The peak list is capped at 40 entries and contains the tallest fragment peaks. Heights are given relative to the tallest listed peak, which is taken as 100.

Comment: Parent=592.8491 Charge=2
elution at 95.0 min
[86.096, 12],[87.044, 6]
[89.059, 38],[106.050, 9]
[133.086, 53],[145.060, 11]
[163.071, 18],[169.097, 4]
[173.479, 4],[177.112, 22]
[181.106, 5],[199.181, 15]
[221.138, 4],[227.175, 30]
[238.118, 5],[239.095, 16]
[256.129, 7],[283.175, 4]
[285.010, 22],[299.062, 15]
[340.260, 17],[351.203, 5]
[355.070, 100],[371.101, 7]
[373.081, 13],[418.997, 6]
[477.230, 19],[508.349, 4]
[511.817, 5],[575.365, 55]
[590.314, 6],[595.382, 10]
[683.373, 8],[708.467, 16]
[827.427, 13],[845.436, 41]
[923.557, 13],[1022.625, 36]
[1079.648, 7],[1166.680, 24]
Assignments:
- 86.10: imm L/I
- 106.05: y1
- 145.06: y2-18
- 163.07: y2
- 199.18: a2
- 227.18: b2
- 238.12: internal-PAS-18
- 256.13: internal-PAS
- 340.26: b3
- 477.23: y6
- 508.35: b5
- 590.31: y7
- 595.38: b6
- 708.47: b7
- 827.43: y10-18
- 845.44: y10
- 923.56: b10
- 1022.63: b11
- 1079.65: b12
First choice: LLLPASLTGGVGS - very high, 99%
Modifications: none
Calculated mass: 1183.6812 Da
Share of listed intensity explained: 41%
Backbone bonds with an ion: 8 of 12
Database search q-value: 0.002
Organism: Homo sapiens
Residues the ladder does not order: P4-A5, T8-G10

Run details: organism=Homo sapiens. The sample: run type: fraction series; strain: SK-N-MC expressing HLA-A*02:01; material: cells; health: Ewing sarcoma; treatment: untreated; extract: HLA class I peptides (bb7.2 immunoprecipitation); fraction: 8. The analysis was done without digesting the sample with a protease. Which instrument? Orbitrap Fusion.